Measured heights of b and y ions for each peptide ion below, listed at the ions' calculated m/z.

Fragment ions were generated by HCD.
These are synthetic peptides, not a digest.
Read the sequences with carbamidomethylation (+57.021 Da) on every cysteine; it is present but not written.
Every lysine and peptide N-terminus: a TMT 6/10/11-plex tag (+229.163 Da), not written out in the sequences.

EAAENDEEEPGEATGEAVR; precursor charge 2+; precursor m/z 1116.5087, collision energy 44
[
175.119;65 y1
274.187;8 y2
345.224;33 y3
359.213;100 b1
430.250;75 b2
474.267;5 y4
501.287;49 b3
531.289;14 y5
630.330;33 b4
632.336;7 y6
703.373;32 y7
744.373;16 b5
832.416;5 y8
859.399;48 b6
889.437;5 y9
986.490;75 y10
988.442;24 b7
1115.533;12 y11
1117.485;22 b8
1244.575;8 y12
1246.527;15 b9
1373.618;16 y13
1488.645;2 y14
1602.688;4 y15
1802.767;2 y17
]

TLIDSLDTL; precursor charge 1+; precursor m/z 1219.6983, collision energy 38
[
331.218;86 b1
444.302;92 b2
557.386;33 b3
672.413;100 b4
759.445;30 b5
872.529;6 b6
987.556;23 b7
1088.604;2 b8
]

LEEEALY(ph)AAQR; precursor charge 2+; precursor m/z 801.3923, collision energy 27
[
175.119;91 y1
303.178;43 y2
343.254;100 b1
374.215;18 y3
445.252;31 y4
472.297;90 b2
601.339;77 b3
688.281;35 y5
730.382;95 b4
872.403;65 y7
914.503;58 b6
1001.445;27 y8
1130.488;30 y9
1157.533;37 b7
1228.570;33 b8
1259.530;27 y10
1299.607;34 b9
1427.666;37 b10
]

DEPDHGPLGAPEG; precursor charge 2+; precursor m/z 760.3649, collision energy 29
[
205.082;2 y2
302.135;53 y3
345.197;9 b1
373.172;4 y4
430.193;2 y5
440.704;39 b6 2+
474.240;7 b2
489.230;9 b7 2+
545.772;31 b8 2+
574.283;71 b9 2+
609.801;100 b10 2+
640.330;6 y7
658.328;3 b11 2+
686.319;19 b4
697.352;8 y8
722.849;15 b12 2+
823.378;19 b5
834.410;3 y9
880.400;13 b6
1046.490;1 y11
1090.537;4 b8
1147.558;6 b9
1218.595;17 b10
]

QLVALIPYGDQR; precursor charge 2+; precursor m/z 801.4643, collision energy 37
[
175.119;12 y1
303.178;100 y2
358.229;44 b1
418.204;1 y3
471.313;36 b2
475.226;2 y4
570.381;30 b3
638.289;1 y5
641.418;45 b4
735.342;26 y6
754.502;52 b5
848.426;7 y7
867.586;26 b6
961.510;8 y8
1032.547;19 y9
1131.616;14 y10
1244.700;14 y11
1299.751;4 b10
]

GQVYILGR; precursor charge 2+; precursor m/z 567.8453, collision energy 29
[
175.119;55 y1
232.140;12 y2
287.192;13 b1
345.224;10 y3
415.250;21 b2
458.309;4 y4
514.319;36 b3
621.372;22 y5
677.382;74 b4
720.440;22 y6
790.466;100 b5
848.499;14 y7
903.550;53 b6
960.572;47 b7
]

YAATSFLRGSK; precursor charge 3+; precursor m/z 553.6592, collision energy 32
[
376.276;29 y1
393.234;29 b1
463.308;14 y2
520.329;100 y3
535.308;14 b3
570.324;43 b8 2+
598.353;14 y9 2+
633.872;43 y10 2+
723.387;29 b5
870.456;29 b6
]

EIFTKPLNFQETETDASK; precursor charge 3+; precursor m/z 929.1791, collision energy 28
[
359.213;38 b1
376.276;24 y1
463.308;25 y2
472.297;27 b2
534.345;100 y3
539.339;97 b5 2+
587.865;5 b6 2+
619.365;13 b3
644.407;32 b7 2+
649.372;25 y4
701.429;48 b8 2+
720.413;7 b4
750.419;47 y5
774.963;43 b9 2+
838.992;63 b10 2+
854.933;19 y13 2+
879.462;21 y6
903.514;85 b11 2+
954.038;42 b12 2+
980.510;45 y7
1018.559;47 b13 2+
1033.562;13 y14 2+
1069.083;16 b14 2+
1077.671;16 b5
1084.086;6 y15 2+
1109.552;24 y8
1126.596;64 b15 2+
1157.620;32 y16 2+
1162.115;9 b16 2+
1205.631;9 b17 2+
1214.162;29 y17 2+
1237.611;17 y9
1498.722;8 y11
1708.859;8 y13
]